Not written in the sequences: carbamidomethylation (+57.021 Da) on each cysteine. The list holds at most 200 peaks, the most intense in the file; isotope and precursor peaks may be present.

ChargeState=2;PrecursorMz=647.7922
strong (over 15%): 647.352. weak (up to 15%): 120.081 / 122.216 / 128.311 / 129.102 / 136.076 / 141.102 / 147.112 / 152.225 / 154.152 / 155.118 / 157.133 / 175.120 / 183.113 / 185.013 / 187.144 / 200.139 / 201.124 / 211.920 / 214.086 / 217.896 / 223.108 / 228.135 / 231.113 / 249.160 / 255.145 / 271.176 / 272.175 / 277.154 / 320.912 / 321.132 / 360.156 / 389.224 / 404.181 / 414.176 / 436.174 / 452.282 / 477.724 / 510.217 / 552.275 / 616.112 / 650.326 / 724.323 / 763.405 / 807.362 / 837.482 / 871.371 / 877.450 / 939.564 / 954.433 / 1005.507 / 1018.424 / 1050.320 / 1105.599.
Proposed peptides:
* YIFM(+15.99)GDYVDR, 90%
* YLFM(+15.99)GDYVDR, 5%
Mods: oxidation on M4
Formula: C59H83N13O18S
Bonds covered: 5 of 9
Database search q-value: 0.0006
Order not fixed by the main ion series: Y1-I2, G5-D6, Y7-D9
Peak labels, taking the likeliest candidate: 954.433 (y8-CH4SO) | 724.323 (y6) | 249.160 (a2) | 1018.424 (y8) | 136.076 (Y immonium) | 175.120 (y1) | 871.371 (y7) | 277.154 (b2) | 120.081 (F immonium) | 552.275 (y4) | 807.362 (y7-CH4SO)

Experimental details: The study covers Spodoptera frugiperda and Trichoplusia ni. Sample conditions: strain: High Five; material: cells; extract: tryptic peptides, high pH reversed-phase prefractionated; method: MaxQuant Andromeda peak list, HCD FTMS. Proteins were cut into peptides with trypsin. The software merged each recognised isotope cluster into one peak at charge 1.